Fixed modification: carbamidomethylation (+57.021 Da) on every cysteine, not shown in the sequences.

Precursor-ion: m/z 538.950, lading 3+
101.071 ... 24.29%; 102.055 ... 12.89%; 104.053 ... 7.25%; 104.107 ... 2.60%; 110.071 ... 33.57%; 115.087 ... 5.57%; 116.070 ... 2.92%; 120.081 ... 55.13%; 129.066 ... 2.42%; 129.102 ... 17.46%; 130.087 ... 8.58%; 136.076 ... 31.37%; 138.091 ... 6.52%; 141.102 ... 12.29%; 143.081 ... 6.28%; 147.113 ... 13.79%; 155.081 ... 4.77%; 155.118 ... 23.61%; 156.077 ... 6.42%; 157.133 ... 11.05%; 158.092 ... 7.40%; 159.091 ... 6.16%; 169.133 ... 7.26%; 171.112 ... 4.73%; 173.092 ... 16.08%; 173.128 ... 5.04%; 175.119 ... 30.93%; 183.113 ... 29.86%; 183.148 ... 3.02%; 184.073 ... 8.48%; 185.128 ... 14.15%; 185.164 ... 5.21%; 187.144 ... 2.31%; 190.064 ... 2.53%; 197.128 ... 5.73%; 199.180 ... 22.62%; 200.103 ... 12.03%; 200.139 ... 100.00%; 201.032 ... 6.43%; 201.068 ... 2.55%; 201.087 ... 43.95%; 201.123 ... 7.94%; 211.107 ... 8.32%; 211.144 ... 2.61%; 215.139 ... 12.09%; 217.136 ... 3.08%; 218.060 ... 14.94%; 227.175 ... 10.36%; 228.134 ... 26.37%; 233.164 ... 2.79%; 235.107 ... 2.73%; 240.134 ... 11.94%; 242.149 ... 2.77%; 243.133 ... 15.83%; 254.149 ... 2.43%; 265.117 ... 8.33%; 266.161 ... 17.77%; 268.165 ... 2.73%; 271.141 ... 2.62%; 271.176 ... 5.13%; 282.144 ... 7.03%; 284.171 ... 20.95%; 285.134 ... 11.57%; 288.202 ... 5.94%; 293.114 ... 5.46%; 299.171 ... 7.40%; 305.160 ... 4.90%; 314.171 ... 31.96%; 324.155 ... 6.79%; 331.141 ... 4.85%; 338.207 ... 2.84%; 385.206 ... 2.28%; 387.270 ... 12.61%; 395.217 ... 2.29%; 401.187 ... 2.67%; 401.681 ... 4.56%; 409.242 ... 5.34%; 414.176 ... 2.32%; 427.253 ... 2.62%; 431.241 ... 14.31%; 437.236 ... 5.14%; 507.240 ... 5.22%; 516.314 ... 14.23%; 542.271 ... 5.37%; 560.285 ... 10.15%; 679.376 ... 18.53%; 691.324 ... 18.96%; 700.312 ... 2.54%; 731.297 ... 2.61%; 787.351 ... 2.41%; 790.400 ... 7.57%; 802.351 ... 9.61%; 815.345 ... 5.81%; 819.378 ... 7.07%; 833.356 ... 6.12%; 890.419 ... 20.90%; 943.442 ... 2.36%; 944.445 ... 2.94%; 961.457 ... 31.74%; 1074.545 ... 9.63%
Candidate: NLAELIAAQMEFHK
Confidence in the match: confident
Other candidates: none
Molecular formula: C72H115N19O21S
Calculated monoisotopic mass: 1613.8236 Da
Cleavages seen: 11 of 13
Peak identities:
- 147.113: y1
- 284.171: y2
- 431.241: y3
- 560.285: y4
- 691.324: y5
- 819.378: y6
- 890.419: y7
- 961.457: y8
- 1074.545: y9
- 228.134: b2
- 299.171: b3
- 129.102: y1-H2O
- 130.087: y1-NH3
- 266.161: y2-H2O
- 542.271: y4-H2O
- 802.351: y6-NH3
- 401.187: y6-H2O++
- 401.681: y6-NH3++
- 943.442: y8-H2O
- 211.107: b2-NH3
- 282.144: b3-NH3
- 200.139: a2
- 271.176: a3
- 271.141: AAQ internal
- 314.171: LAE internal
- 331.141: AQM internal
- 414.176: EFH internal
- 427.253: LAEL internal
- 101.071: Imm-Q
- 102.055: Imm-E
- 104.053: Imm-M
- 110.071: Imm-H
- 120.081: Imm-F

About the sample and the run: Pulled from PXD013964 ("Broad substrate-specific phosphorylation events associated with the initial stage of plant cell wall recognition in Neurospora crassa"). Taxonomy: Neurospora crassa. Recorded for this sample: strain: FGSC 2489; genotype: wild type; medium: Vogel's salts, pre-grown on 2% sucrose; treatment: glucomannodextrins; dose: 2 mM; time: 2 minute. Digested with trypsin. Measured on Q Exactive.